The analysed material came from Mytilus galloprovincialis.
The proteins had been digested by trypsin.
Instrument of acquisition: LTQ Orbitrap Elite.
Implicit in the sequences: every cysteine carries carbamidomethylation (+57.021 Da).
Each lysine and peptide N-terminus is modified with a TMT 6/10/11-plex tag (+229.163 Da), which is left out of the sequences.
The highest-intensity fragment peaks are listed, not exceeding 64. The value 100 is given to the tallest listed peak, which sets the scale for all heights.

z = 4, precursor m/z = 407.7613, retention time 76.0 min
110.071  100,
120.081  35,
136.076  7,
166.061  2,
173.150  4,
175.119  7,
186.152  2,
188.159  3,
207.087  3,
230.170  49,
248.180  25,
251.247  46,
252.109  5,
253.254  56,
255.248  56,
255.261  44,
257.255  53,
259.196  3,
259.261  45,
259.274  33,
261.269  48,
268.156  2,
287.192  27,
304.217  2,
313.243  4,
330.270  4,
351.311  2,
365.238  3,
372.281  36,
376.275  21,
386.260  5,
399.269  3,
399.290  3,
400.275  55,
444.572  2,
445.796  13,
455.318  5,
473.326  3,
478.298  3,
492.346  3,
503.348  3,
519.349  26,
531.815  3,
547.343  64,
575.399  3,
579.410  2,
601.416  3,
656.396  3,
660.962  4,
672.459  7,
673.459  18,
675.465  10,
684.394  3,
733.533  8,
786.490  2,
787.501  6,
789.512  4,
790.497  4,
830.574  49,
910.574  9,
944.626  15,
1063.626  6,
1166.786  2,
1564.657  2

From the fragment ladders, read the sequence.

A precursor at m/z 407.7613 with charge 4+ means a neutral mass of 1627.016 Da.

y ladder as read from the C-terminus, with water plus a proton (19.018) as the base:
y1 376.275: +357.257 = K(+229.16)
y2 733.533: +357.258 = K(+229.16)
y4 944.626: +211.093 = possibly N + P
Last y ion to whole peptide (MH+): 683.40 = a gap of unknown composition

Take a proton (1.007) as the start and read the b series from the N-terminus:
b1 287.192: +286.185 = G with the terminal +229.16
b2 400.275: +113.083 = L/I
b3 547.343: +147.068 = F

Given the precursor mass, the b ion at 547.343 and the y ion at 944.626 break bonds that are 137.06 apart: H

The steps fix GLFH{211.093}KK, where a mass stands for residues that they leave open. Any L could be I.

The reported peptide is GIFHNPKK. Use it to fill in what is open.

The gap of 211.093 is NP, calculated 211.096.
The peptide's calculated mass is 1627.018 Da.

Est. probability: 90%
Fragment assignments: {"110.071": "imm. H", "120.081": "imm. F", "230.170": "cleaved tag", "252.109": "internal-HN", "259.196": "a1", "287.192": "b1", "372.281": "a2", "376.275": "y1", "400.275": "b2", "455.318": "internal-PK", "519.349": "a3", "547.343": "b3", "733.533": "y2", "944.626": "y4"}